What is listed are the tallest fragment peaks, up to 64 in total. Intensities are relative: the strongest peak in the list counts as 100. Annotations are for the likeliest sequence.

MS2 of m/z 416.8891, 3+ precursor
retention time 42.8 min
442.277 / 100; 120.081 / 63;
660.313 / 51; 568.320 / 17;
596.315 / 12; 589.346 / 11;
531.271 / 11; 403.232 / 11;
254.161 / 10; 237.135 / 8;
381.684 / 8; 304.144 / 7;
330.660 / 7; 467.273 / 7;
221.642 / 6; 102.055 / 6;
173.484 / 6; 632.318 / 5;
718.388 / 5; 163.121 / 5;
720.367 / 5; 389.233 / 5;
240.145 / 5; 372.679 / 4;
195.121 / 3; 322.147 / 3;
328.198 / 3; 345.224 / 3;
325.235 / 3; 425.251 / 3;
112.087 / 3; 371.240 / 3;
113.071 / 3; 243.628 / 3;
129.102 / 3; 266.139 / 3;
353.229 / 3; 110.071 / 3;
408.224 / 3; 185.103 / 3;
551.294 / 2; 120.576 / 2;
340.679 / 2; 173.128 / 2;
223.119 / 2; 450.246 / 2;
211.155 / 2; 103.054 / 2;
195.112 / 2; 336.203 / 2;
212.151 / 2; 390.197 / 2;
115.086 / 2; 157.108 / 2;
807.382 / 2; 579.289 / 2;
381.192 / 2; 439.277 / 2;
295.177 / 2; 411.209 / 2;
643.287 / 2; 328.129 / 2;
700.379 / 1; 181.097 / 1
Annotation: y4+ 442.277 | Imm-F 120.081 | b5+ 660.313 | b5-CH4SO+ 596.315 | y5+ 589.346 | b4+ 531.271 | PR internal 254.161 | b2+ 304.144 | b5++ 330.660 | b4-CH4SO+ 467.273 | y4++ 221.642 | Imm-E 102.055 | a5+ 632.318 | y6+ 718.388 | a3+ 389.233 | b2-CH4SO+ 240.145 | b5-NH3++ 322.147 | y3-NH3+ 328.198 | y3+ 345.224 | y4-NH3+ 425.251 | Imm-R-NH3 112.087 | b4++ 266.139 | b3-CH4SO+ 353.229 | b6+ 807.382 | y5++ 295.177 | parent-NH3+++ 411.209 | b5-NH3+ 643.287 | y6-H2O+ 700.379
Best candidate: RM[Oxidation]INEFPRVA
Conf.: secure, 99%
Modified residues: oxidation on M2
Explained intensity: 73%
Source protein: Protocadherin-16 (DCHS1, Q96JQ0)
Location: 3045-3054
Taxon: Homo sapiens
Measured neutral mass: 1247.645 Da
Order taken from the database: R1-M2, I3-N4, R8-A10

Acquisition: Sample from Homo sapiens. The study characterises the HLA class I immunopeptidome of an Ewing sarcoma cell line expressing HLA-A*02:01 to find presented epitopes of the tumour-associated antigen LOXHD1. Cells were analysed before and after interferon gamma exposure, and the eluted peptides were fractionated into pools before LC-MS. Experimental condition: run type: fraction series; strain: SK-N-MC expressing HLA-A*02:01; material: cells; health: Ewing sarcoma; treatment: interferon gamma; dose: 100 IU/mL; time: 24 h; extract: HLA class I peptides (bb7.2 immunoprecipitation); fraction: 10. Take into account that no protease digestion was applied to these peptides. Acquired on Orbitrap Fusion with HCD.